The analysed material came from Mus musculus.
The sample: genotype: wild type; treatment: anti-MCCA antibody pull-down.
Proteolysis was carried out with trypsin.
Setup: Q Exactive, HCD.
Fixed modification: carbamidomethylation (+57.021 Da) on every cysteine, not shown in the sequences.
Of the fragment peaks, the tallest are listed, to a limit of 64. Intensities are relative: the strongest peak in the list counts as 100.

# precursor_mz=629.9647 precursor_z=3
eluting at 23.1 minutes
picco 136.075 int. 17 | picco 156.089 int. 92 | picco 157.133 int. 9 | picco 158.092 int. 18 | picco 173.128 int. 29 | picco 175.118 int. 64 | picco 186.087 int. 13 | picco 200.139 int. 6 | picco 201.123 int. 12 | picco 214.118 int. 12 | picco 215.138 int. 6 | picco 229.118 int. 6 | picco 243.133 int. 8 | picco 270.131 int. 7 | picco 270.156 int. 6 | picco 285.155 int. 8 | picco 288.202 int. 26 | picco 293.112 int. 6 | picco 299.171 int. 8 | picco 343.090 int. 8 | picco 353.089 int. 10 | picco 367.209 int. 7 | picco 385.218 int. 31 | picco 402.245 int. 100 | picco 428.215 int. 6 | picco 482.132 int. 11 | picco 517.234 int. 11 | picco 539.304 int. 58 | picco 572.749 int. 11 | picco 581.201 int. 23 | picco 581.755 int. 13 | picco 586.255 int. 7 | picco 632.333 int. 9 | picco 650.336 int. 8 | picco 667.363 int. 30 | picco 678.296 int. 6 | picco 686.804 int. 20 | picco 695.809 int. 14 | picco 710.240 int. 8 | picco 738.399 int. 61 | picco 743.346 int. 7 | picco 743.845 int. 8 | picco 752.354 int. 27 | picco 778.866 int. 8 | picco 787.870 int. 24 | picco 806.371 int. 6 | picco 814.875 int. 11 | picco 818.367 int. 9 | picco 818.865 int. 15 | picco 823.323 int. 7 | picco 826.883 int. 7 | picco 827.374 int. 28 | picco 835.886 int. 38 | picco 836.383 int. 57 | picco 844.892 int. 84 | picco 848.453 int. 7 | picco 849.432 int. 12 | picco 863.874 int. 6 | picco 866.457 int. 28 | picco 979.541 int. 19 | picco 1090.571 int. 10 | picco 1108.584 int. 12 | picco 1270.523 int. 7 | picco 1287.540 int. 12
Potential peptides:
1) TVNALEVELQAQHNLR with an iron(III) ion in place of three protons (+52.911 Da); the site is not settled - 0.90
Precursor neutral mass: 1886.872 Da
Fragment assignments: y1-NH3 158.092, a2 173.128, y1 175.118, int NA 186.087, b2 201.123, int VN 214.118, int EL-CO 215.138, int VE 229.118, int EL 243.133, y4++ 270.156, int VNA 285.155, y2 288.202, int NAL 299.171, y3-NH3 385.218, y3 402.245, y4 539.304, y5-NH3 650.336, y5 667.363, y6 738.399, y7-NH3 849.432, y7 866.457, y8 979.541, y9-H2O 1090.571, y9 1108.584